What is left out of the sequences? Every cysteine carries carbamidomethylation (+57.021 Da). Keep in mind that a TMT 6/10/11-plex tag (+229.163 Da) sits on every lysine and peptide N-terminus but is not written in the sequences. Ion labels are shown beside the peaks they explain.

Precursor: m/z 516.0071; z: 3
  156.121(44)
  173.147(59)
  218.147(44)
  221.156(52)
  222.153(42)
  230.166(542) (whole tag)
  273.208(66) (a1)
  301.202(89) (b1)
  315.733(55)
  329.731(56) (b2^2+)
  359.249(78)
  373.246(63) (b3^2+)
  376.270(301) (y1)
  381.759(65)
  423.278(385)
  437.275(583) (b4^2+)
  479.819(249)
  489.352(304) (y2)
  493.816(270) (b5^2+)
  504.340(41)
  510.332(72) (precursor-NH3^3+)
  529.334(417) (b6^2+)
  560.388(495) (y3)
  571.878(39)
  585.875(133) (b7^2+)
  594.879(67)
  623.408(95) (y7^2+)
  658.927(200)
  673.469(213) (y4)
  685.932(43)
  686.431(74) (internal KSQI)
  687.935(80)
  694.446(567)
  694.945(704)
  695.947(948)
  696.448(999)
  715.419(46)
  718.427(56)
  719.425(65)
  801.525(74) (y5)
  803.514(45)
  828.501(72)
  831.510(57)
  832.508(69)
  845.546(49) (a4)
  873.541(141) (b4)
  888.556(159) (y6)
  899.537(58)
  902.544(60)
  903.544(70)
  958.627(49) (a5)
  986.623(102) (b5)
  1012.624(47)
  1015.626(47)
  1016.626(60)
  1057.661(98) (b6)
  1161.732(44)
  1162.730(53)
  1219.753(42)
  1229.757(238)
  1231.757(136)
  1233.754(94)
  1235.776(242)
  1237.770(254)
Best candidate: AKSQIALK
Probability: 0.99
Close rivals: none in contention
PTMs: only the fixed ones; Elemental formula: C62[13C]12H131N14[15N]3O17; Mass error: -14.7 ppm; Share of listed intensity explained: 40%; Cleavages seen: 7 of 7; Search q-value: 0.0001; Protein match: Malate dehydrogenase, cytoplasmic (Mdh1, P14152); Precursor neutral mass: 1544.999 Da

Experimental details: This sample is of Mus musculus origin. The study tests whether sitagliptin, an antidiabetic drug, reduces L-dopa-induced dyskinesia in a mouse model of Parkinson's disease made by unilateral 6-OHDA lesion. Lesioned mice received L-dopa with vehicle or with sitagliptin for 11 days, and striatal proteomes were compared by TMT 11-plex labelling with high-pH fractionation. Conditions of this sample: run type: fraction series; material: striatum; mixed conditions: vehicle + L-dopa and sitagliptin + L-dopa; fraction: fraction 01. The proteins underwent trypsin digestion. The fragmentation method was HCD, and the measurements were made on Orbitrap Exploris 240.